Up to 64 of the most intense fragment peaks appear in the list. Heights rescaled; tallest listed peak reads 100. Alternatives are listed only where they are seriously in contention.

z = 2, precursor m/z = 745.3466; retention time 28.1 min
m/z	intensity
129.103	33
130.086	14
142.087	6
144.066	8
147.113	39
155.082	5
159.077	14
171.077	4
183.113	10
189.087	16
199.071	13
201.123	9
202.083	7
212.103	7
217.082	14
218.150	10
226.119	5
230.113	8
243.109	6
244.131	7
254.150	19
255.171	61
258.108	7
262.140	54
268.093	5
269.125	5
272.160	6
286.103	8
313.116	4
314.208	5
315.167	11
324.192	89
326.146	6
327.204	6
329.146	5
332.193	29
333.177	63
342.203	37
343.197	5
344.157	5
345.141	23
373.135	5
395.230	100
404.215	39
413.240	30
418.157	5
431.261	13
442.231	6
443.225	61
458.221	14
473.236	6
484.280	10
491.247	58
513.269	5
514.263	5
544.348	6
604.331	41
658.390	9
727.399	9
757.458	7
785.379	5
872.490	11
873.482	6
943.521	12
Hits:
1. SC(cam)KSELPSSAPGGGGV [tentative]
Neutral mass: 1488.679 Da
Interpreted peaks: y6 = 443.225, y7 = 514.263, y10 = 785.379
Further peaks fit a co-eluting peptide: DTSNQADVNLVNAK [z=2] - y1 = 147.113, b2 = 217.082, y2 = 218.150, y3 = 332.193, b4 = 418.157, y4 = 431.261, y5 = 544.348, y6 = 658.390, y7 = 757.458, y8 = 872.490, y9 = 943.521

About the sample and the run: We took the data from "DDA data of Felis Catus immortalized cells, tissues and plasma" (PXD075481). The sample is from Felis catus. Experimental condition: material: brain tissue; health: healthy. Enzyme used for proteolysis: trypsin. Instrument: Q Exactive HF; fragmentation: HCD.